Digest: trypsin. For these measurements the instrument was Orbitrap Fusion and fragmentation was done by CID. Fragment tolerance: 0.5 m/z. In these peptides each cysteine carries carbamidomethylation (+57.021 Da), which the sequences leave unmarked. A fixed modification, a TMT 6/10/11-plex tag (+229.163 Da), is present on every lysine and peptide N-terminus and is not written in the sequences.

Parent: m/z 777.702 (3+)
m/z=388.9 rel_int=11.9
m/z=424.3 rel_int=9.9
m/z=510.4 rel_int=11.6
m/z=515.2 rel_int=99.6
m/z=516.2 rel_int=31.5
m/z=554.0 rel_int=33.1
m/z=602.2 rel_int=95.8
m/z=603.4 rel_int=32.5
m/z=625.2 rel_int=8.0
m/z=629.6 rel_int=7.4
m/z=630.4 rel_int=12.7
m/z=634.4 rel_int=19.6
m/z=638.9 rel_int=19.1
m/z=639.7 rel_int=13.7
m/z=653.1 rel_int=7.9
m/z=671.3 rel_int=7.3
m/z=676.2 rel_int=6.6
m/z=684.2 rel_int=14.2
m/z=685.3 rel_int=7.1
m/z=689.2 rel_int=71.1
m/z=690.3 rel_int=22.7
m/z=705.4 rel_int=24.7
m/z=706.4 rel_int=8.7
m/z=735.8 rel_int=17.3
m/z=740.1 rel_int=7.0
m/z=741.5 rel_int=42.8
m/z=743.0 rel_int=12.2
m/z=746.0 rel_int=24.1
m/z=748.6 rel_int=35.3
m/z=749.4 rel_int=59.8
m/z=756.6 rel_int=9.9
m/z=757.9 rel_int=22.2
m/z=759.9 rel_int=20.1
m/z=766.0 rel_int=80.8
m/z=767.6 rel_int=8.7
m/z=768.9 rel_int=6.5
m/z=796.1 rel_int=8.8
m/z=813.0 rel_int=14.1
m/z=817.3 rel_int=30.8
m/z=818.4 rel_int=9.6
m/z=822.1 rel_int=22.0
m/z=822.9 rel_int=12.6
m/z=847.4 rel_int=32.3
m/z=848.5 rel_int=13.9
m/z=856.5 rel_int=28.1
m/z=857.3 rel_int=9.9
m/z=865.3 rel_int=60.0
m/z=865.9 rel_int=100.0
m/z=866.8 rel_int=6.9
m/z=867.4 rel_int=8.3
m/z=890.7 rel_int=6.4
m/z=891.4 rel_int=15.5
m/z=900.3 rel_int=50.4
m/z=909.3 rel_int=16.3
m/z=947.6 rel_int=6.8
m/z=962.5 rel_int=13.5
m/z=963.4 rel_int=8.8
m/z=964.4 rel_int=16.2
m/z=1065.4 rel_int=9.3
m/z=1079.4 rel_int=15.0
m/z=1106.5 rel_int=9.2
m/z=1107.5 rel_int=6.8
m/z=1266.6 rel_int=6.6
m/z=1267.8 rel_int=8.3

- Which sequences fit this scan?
  * YLQAAADGSCTFQSSPNER - almost certain, 99%

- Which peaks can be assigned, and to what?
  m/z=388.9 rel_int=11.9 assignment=?
m/z=424.3 rel_int=9.9 assignment=?
m/z=510.4 rel_int=11.6 assignment=b8++
m/z=515.2 rel_int=99.6 assignment=y4+
m/z=516.2 rel_int=31.5 assignment=y4+ isotope
m/z=554.0 rel_int=33.1 assignment=b9++
m/z=602.2 rel_int=95.8 assignment=y5+
m/z=603.4 rel_int=32.5 assignment=?
m/z=625.2 rel_int=8.0 assignment=?
m/z=629.6 rel_int=7.4 assignment=?
m/z=630.4 rel_int=12.7 assignment=?
m/z=634.4 rel_int=19.6 assignment=?
m/z=638.9 rel_int=19.1 assignment=?
m/z=639.7 rel_int=13.7 assignment=?
m/z=653.1 rel_int=7.9 assignment=?
m/z=671.3 rel_int=7.3 assignment=y6-H2O+
m/z=676.2 rel_int=6.6 assignment=?
m/z=684.2 rel_int=14.2 assignment=b11++
m/z=685.3 rel_int=7.1 assignment=?
m/z=689.2 rel_int=71.1 assignment=y6+
m/z=690.3 rel_int=22.7 assignment=y6+ isotope
m/z=705.4 rel_int=24.7 assignment=b4+
m/z=706.4 rel_int=8.7 assignment=b4+ isotope
m/z=735.8 rel_int=17.3 assignment=?
m/z=740.1 rel_int=7.0 assignment=?
m/z=741.5 rel_int=42.8 assignment=?
m/z=743.0 rel_int=12.2 assignment=y13++
m/z=746.0 rel_int=24.1 assignment=?
m/z=748.6 rel_int=35.3 assignment=?
m/z=749.4 rel_int=59.8 assignment=?
m/z=756.6 rel_int=9.9 assignment=?
m/z=757.9 rel_int=22.2 assignment=b12++
m/z=759.9 rel_int=20.1 assignment=?
m/z=766.0 rel_int=80.8 assignment=?
m/z=767.6 rel_int=8.7 assignment=?
m/z=768.9 rel_int=6.5 assignment=?
m/z=796.1 rel_int=8.8 assignment=?
m/z=813.0 rel_int=14.1 assignment=b13-H2O++
m/z=817.3 rel_int=30.8 assignment=y7+
m/z=818.4 rel_int=9.6 assignment=y7+ isotope
m/z=822.1 rel_int=22.0 assignment=b13++
m/z=822.9 rel_int=12.6 assignment=?
m/z=847.4 rel_int=32.3 assignment=b6+
m/z=848.5 rel_int=13.9 assignment=b6+ isotope
m/z=856.5 rel_int=28.1 assignment=b14-H2O++
m/z=857.3 rel_int=9.9 assignment=?
m/z=865.3 rel_int=60.0 assignment=b14++
m/z=865.9 rel_int=100.0 assignment=?
m/z=866.8 rel_int=6.9 assignment=?
m/z=867.4 rel_int=8.3 assignment=?
m/z=890.7 rel_int=6.4 assignment=?
m/z=891.4 rel_int=15.5 assignment=?
m/z=900.3 rel_int=50.4 assignment=?
m/z=909.3 rel_int=16.3 assignment=?
m/z=947.6 rel_int=6.8 assignment=?
m/z=962.5 rel_int=13.5 assignment=b7+
m/z=963.4 rel_int=8.8 assignment=b7+ isotope
m/z=964.4 rel_int=16.2 assignment=y8+
m/z=1065.4 rel_int=9.3 assignment=y9+
m/z=1079.4 rel_int=15.0 assignment=b18++
m/z=1106.5 rel_int=9.2 assignment=b9+
m/z=1107.5 rel_int=6.8 assignment=b9+ isotope
m/z=1266.6 rel_int=6.6 assignment=b10+
m/z=1267.8 rel_int=8.3 assignment=?

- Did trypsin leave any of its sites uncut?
  There are none.

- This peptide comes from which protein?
  Fascin-like domain-containing protein (PAPYR_8497, A0ABQ8UF56), residues 282 to 300.